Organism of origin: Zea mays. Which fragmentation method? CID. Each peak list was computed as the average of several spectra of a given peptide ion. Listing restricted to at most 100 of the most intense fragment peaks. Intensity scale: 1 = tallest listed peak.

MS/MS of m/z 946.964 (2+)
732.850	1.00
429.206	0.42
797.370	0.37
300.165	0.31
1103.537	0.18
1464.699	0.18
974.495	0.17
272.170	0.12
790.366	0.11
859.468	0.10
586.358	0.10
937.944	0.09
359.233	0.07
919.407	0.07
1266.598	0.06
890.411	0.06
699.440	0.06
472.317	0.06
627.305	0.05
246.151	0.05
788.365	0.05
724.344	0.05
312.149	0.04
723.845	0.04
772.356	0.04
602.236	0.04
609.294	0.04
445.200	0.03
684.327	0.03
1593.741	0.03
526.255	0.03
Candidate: LWEPTYEDC[+57.0215]LNLIAR
Match confidence: 99%
Chemical formula: C85H129N21O26S | Matched intensity: 97% | Residues whose order the peaks leave open: A14-R15
Matched peaks: 246.151 [y_2]; 359.233 [y_3]; 472.317 [y_4]; 586.358 [y_5]; 699.440 [y_6]; 859.468 [y_7]; 974.495 [y_8]; 1103.537 [y_9]; 1266.598 [y_10]; 684.327 [y_11++]; 1464.699 [y_12]; 732.850 [y_12++]; 1593.741 [y_13]; 797.370 [y_13++]; 890.411 [y_14++]; 300.165 [b_2]; 429.206 [b_3]; 526.255 [b_4]; 627.305 [b_5]; 790.366 [b_6]; 919.407 [b_7]; 723.845 [y_12-H2O++]; 724.344 [y_12-NH3++]; 788.365 [y_13-H2O++]; 609.294 [b_5-H2O]; 772.356 [b_6-H2O]; 272.170 [a_2]; 937.944 [precursor-H2O++]